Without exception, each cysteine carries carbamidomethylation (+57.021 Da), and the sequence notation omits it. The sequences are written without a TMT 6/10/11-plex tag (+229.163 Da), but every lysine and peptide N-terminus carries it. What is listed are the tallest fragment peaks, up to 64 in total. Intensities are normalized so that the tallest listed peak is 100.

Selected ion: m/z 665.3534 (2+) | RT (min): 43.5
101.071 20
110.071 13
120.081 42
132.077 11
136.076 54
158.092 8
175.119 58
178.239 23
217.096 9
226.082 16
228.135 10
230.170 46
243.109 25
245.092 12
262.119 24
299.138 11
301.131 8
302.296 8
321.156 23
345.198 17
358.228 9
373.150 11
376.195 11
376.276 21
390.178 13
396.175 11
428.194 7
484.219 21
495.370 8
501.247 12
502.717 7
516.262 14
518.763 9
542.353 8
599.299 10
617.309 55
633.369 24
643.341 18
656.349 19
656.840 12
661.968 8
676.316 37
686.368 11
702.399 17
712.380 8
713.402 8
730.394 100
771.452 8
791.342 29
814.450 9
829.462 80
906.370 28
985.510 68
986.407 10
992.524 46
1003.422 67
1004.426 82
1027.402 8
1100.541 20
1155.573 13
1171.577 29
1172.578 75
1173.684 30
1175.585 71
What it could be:
1. DGNTLVYYR [0.99]
Modified residues: only the fixed ones | Monoisotopic mass: 1328.6928 Da | Cleavages seen: 7 of 8 | From protein: Complement component C9 (C9, A0ABI8A5A3) | Precursor neutral mass: 1328.692 Da
Ion assignments: 730.394 = b5, 829.462 = b6, 985.510 = y8, 175.119 = y1, 617.309 = b4, 136.076 = Imm-Y, 230.170 = intact tag, 992.524 = b7, 321.156 = y2-NH3, 484.219 = y3-NH3, 656.349 = precursor-H2O 2+, 345.198 = b1, 702.399 = a5, 516.262 = b3, 656.840 = precursor-NH3 2+, 501.247 = y3, 599.299 = b4-H2O, 814.450 = y6, 712.380 = b5-H2O, 713.402 = y5, 158.092 = y1-NH3

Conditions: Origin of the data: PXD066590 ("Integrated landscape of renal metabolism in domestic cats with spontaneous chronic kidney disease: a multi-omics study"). This sample is of Felis catus origin. Experimental condition: material: kidney medulla. For digestion, trypsin was used. Instrument of acquisition: Orbitrap Fusion Lumos.